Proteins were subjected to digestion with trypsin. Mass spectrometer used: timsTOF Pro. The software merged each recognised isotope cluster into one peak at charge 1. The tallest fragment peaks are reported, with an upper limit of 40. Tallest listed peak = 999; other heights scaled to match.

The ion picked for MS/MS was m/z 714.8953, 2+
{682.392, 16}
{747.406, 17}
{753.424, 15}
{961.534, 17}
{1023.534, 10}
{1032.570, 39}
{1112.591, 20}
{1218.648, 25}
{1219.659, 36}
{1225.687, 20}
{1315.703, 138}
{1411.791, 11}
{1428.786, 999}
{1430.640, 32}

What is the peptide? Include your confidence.
LPWAK(hib)AWEITK [90%]

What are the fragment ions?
[(682.392, "b5"), (747.406, "y6"), (753.424, "b6"), (961.534, "y7"), (1032.570, "y8"), (1218.648, "y9"), (1219.659, "y9 13C"), (1315.703, "y10"), (1428.786, "precursor")]